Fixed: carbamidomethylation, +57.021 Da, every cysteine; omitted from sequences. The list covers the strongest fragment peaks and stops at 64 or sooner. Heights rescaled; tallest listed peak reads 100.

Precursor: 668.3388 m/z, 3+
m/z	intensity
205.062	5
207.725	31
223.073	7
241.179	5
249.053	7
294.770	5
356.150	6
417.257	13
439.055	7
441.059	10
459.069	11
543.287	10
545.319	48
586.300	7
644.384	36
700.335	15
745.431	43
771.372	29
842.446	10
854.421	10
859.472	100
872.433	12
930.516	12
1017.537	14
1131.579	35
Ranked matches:
1. KGNNTANATNSANTVQKNR (prob. 0.99)
Modified residues: none
Calculated mass: 2001.9940 Da
Matched intensity: 79%
Backbone bonds with an ion: 11 of 18
Order not shown by the fragments: K1-A6, K17-R19
Identified fragments:
205.062	5	none
207.725	31	none
223.073	7	none
241.179	5	none
249.053	7	none
294.770	5	none
356.150	6	none
417.257	13	y3
439.055	7	none
441.059	10	none
459.069	11	none
543.287	10	none
545.319	48	y4
586.300	7	b6
644.384	36	y5
700.335	15	b7
745.431	43	y6
771.372	29	b8
842.446	10	y7-NH3
854.421	10	b9-H2O
859.472	100	y7
872.433	12	b9
930.516	12	y8
1017.537	14	y9
1131.579	35	y10

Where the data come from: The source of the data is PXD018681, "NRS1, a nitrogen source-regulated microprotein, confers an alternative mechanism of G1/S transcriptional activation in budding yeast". The sample originates from Saccharomyces cerevisiae. The study characterizes NRS1 (YLR053c), a nitrogen-regulated microprotein that activates G1/S transcription in budding yeast. Anti-MYC immunoprecipitation followed by mass spectrometry compared an endogenously tagged Nrs1-13MYC strain with an untagged control strain to identify Nrs1 interaction partners. Sample conditions: strain: S288C (BY4741); material: cells; extract: anti-MYC immunoprecipitate. Peptides were generated by digestion with trypsin. The data come from Q Exactive HF.